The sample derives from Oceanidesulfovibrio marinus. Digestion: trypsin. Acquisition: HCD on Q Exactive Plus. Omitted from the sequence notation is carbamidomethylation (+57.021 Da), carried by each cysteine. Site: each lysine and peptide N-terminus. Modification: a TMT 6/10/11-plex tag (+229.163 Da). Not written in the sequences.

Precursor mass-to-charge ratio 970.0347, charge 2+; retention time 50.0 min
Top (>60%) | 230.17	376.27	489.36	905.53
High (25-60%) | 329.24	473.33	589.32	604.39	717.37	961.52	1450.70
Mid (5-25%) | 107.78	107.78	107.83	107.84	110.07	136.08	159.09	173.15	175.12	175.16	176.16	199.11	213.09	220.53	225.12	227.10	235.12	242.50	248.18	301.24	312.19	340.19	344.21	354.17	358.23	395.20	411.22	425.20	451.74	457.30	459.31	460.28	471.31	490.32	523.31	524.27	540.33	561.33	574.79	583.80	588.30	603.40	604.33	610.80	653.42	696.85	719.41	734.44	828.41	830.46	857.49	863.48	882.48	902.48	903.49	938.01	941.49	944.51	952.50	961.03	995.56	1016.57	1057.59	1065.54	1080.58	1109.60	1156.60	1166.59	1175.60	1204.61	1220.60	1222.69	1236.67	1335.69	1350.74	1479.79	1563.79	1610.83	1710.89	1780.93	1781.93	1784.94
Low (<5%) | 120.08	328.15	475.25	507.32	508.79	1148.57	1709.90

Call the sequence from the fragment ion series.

Precursor record: m/z 970.0347 | charge 2+ | neutral mass 1938.055 Da.

y-ion ladder, read starting at the C-terminus, from H2O plus a proton (19.018):
y1 376.27: +357.25 = K(+229.16)
y2 489.36: +113.09 = L/I
y3 604.39: +115.03 = D
y4 719.41: +115.02 = D
y5 882.48: +163.07 = Y
y6 995.56: +113.08 = L/I
y7 1109.60: +114.04 = N
y8 1222.69: +113.09 = L/I
y9 1350.74: +128.05 = Q
y10 1479.79: +129.05 = E
y11 1610.83: +131.04 = M
Beyond the last y ion, up to the whole peptide (MH+): 328.23 = V with the terminal +229.16

b ladder as read from the N-terminus, with a proton (1.007) as the base:
b1 329.24: +328.23 = V with the terminal +229.16
b2 460.28: +131.04 = M
b3 589.32: +129.04 = E
b4 717.37: +128.05 = Q
b5 830.46: +113.09 = L/I
b6 944.51: +114.05 = N
b7 1057.59: +113.08 = L/I
b9 1335.69: +278.10 = a gap that could be D + Y, or F + M
b10 1450.70: +115.01 = D
b11 1563.79: +113.09 = L/I
Step from the final b ion to the whole peptide (MH+ - H2O): 357.26 = K(+229.16)

Result: VMEQLNLYDDLK, 1938.054 Da (calculated). Telling L from I takes more than these masses.

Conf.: 99%
Peak labels: Y immonium = 136.08 | cleaved tag = 230.17 | a1 = 301.24 | b1 = 329.24 | y1 = 376.27 | b2 = 460.28 | y2 = 489.36 | a3 = 561.33 | b3 = 589.32 | y3 = 604.39 | b4 = 717.37 | y4 = 719.41 | b5 = 830.46 | y5 = 882.48 | b6 = 944.51 | prec-H2O++ = 961.03 | prec-NH3++ = 961.52 | y6 = 995.56 | b7 = 1057.59 | y7 = 1109.60 | y8 = 1222.69 | b9 = 1335.69 | y9 = 1350.74 | b10 = 1450.70 | y10 = 1479.79 | b11 = 1563.79 | y11 = 1610.83